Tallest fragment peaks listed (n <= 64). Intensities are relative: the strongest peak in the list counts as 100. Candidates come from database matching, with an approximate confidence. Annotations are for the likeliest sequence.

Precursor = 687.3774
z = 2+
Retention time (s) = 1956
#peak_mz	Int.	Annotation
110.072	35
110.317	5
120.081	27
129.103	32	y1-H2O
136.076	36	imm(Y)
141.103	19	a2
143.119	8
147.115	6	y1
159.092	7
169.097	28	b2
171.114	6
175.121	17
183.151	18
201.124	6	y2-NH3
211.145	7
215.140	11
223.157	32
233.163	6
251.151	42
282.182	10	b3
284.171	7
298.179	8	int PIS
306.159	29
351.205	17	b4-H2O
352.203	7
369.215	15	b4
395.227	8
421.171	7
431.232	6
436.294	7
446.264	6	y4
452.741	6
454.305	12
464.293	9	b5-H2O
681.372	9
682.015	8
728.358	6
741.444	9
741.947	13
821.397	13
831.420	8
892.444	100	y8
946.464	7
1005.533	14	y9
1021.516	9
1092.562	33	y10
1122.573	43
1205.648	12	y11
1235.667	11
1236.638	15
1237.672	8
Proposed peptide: APISLPYADDLAK
Conf.: 90%
Modified residues: none
Mass error: +11.9 ppm
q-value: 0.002
Source protein: Mandelate racemase/muconate lactonizing enzyme family protein (GFC01_00335, A0A6N7ILC9)
Residues the ladder does not order: A1-P2, P6-D9, D10-A12

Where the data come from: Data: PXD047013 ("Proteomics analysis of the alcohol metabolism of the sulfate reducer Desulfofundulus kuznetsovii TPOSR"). The sample analysed here came from Desulfofundulus sp. TPOSR. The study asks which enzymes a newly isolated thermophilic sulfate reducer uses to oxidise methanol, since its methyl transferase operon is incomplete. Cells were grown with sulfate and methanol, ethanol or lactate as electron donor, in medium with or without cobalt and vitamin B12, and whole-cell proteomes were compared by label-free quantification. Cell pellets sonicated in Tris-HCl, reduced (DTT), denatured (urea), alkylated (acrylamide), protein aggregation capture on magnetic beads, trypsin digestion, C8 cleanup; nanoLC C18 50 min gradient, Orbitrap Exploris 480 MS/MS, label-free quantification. Experimental condition: strain: TPOSR (DSM 110707); genome: GCF_011393055.1; material: cells; treatment: lactate (20 mM) as electron donor; time: mid-exponential phase. Proteins were cut into peptides with trypsin. Fragmentation: HCD; instrument: Orbitrap Exploris 480.